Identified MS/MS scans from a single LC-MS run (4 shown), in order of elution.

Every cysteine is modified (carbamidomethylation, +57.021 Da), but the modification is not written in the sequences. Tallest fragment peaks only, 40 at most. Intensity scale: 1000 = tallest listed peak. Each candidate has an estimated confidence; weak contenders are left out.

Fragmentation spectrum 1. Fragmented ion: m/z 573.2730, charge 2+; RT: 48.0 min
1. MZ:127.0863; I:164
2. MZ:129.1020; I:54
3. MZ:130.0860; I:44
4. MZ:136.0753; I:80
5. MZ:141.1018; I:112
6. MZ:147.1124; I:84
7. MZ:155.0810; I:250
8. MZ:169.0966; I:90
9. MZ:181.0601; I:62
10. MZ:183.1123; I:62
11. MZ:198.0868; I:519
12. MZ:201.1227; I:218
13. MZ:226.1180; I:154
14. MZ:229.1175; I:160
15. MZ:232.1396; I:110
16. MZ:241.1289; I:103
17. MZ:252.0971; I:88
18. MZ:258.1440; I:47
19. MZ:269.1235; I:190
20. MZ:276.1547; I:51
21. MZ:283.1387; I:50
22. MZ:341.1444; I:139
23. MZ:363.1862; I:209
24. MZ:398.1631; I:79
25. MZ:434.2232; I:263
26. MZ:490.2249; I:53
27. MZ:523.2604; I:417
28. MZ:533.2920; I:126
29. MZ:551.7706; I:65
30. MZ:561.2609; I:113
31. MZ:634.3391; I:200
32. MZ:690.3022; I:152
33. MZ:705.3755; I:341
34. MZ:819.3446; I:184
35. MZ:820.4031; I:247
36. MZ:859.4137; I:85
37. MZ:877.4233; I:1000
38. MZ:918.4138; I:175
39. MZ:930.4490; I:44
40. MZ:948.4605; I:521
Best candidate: (+43.01)-GPAGDATVASEK
Confidence: 0.99
Could also be: -
Calculated mass: 1144.5360 Da; Protein: Neutral amino acid transporter B(0) (SLC1A5, Q15758); Location: 526-537; Protein's organism: Homo sapiens; Stretches of unproven order: none
Fragment matches: 147.1124 -> y1, 276.1547 -> y2, 363.1862 -> y3, 434.2232 -> y4, 533.2920 -> y5, 634.3391 -> y6, 705.3755 -> y7, 820.4031 -> y8, 877.4233 -> y9, 948.4605 -> y10, 523.2604 -> y11(2+), 198.0868 -> b2, 269.1235 -> b3, 129.1020 -> y1-18, 130.0860 -> y1-17, 258.1440 -> y2-18, 859.4137 -> y9-18, 930.4490 -> y10-18, 241.1289 -> a3, 141.1018 -> PA-28 internal, 169.0966 -> PA internal, 183.1123 -> TV-18 internal, 201.1227 -> TV internal, 226.1180 -> PAG internal, 341.1444 -> PAGD internal

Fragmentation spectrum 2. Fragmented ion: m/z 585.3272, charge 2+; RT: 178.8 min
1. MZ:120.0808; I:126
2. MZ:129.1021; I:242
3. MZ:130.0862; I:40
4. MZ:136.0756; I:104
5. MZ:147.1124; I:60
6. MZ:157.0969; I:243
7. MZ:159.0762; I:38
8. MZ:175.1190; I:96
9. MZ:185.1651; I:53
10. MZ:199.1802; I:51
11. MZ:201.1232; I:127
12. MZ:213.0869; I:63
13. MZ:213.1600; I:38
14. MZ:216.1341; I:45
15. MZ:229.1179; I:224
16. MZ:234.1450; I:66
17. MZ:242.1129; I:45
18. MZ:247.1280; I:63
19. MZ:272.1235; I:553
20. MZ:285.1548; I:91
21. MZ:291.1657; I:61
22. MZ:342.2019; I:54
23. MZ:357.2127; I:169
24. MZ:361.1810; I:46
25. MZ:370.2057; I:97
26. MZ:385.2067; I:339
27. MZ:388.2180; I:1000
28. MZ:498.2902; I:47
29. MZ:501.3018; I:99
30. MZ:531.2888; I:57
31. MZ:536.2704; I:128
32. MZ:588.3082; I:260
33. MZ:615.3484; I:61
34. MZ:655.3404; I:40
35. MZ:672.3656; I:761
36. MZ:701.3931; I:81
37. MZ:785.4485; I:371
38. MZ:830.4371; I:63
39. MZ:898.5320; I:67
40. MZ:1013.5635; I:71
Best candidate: (+43.01)-LDLLGNLPGSK
Confidence: 0.99
Could also be: -
Calculated mass: 1168.6452 Da; Protein: Proliferation marker protein Ki-67 (MKI67, P46013); Protein's organism: Homo sapiens; Stretches of unproven order: none
Fragment matches: 147.1124 -> y1, 234.1450 -> y2, 291.1657 -> y3, 388.2180 -> y4, 501.3018 -> y5, 615.3484 -> y6, 672.3656 -> y7, 785.4485 -> y8, 898.5320 -> y9, 1013.5635 -> y10, 157.0969 -> b1, 272.1235 -> b2, 385.2067 -> b3, 498.2902 -> b4, 130.0862 -> y1-17, 216.1341 -> y2-18, 370.2057 -> y4-18, 655.3404 -> y7-17, 129.1021 -> a1, 357.2127 -> a3, 201.1232 -> DL-28 internal, 229.1179 -> DL internal, 242.1129 -> PGS internal, 285.1548 -> LGN internal, 342.2019 -> DLL internal

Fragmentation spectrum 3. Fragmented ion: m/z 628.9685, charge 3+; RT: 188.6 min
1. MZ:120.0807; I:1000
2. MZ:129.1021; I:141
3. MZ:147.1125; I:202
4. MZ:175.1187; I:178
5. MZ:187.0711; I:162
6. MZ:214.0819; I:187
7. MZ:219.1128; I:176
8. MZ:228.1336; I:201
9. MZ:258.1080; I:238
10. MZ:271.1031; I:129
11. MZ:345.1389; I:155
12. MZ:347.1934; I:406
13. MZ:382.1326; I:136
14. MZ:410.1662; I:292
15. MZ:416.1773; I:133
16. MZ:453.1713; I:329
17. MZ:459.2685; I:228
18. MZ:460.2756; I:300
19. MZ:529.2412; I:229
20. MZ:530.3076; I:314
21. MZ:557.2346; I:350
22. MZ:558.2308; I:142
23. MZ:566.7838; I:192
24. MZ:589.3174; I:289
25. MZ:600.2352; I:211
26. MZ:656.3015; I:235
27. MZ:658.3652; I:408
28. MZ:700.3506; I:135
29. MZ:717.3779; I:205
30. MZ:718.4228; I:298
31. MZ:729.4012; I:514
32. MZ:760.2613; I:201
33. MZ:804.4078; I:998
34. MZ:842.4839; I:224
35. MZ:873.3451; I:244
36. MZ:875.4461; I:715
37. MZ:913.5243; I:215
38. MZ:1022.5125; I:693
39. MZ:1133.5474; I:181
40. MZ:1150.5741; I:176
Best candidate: (+43.01)-STGEAFVQFASQEIAEK
Confidence: 0.99
Could also be: -
Calculated mass: 1883.8901 Da; Stretches of unproven order: S1-V7, A15-E16
Fragment matches: 147.1125 -> y1, 347.1934 -> y3, 460.2756 -> y4, 589.3174 -> y5, 717.3779 -> y6, 804.4078 -> y7, 875.4461 -> y8, 1022.5125 -> y9, 1150.5741 -> y10, 129.1021 -> y1-18, 700.3506 -> y6-17, 1133.5474 -> y10-17, 566.7838 -> y10-18(2+), 214.0819 -> b2-18, 271.1031 -> b3-18, 187.0711 -> GE internal, 219.1128 -> AF internal, 228.1336 -> VQ internal, 258.1080 -> QE internal, 345.1389 -> SQE internal, 416.1773 -> ASQE internal, 120.0807 -> immonium F

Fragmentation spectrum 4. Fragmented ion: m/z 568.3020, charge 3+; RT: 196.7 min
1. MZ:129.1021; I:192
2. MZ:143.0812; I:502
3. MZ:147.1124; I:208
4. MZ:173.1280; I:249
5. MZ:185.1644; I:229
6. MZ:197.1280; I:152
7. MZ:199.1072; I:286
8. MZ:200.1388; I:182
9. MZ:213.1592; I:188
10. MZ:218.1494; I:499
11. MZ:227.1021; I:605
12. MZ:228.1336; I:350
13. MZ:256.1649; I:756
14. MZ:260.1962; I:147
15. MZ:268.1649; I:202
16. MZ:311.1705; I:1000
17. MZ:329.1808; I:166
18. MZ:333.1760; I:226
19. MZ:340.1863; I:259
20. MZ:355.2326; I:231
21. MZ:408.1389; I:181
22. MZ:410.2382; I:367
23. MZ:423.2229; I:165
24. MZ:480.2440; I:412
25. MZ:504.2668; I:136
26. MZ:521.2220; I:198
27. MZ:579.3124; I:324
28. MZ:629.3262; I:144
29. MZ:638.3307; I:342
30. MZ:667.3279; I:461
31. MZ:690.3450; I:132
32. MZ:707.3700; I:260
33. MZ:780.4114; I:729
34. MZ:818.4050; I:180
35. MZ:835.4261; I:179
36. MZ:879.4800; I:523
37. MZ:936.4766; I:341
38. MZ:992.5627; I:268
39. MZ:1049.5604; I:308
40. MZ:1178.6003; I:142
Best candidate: (+43.01)-ALTVPELTQQVFDAK
Confidence: 0.99
Could also be: -
Calculated mass: 1701.8938 Da; Protein: Tubulin beta chain (TUBB, P07437); Location: 283-297; Protein's organism: Homo sapiens; Stretches of unproven order: A1-L2
Fragment matches: 147.1124 -> y1, 218.1494 -> y2, 333.1760 -> y3, 480.2440 -> y4, 579.3124 -> y5, 707.3700 -> y6, 835.4261 -> y7, 936.4766 -> y8, 1049.5604 -> y9, 1178.6003 -> y10, 638.3307 -> y11(2+), 228.1336 -> b2, 329.1808 -> b3, 129.1021 -> y1-18, 690.3450 -> y6-17, 818.4050 -> y7-17, 629.3262 -> y11-18(2+), 311.1705 -> b3-18, 410.2382 -> b4-18, 200.1388 -> a2, 197.1280 -> VP internal, 199.1072 -> PE-28 internal, 227.1021 -> PE internal, 340.1863 -> PEL internal

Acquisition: The sample originates from Homo sapiens. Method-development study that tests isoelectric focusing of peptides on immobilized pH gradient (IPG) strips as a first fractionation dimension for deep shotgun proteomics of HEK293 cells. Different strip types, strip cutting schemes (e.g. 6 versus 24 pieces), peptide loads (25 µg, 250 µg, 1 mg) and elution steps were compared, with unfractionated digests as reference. For digestion, trypsin was used. Fragmentation by HCD.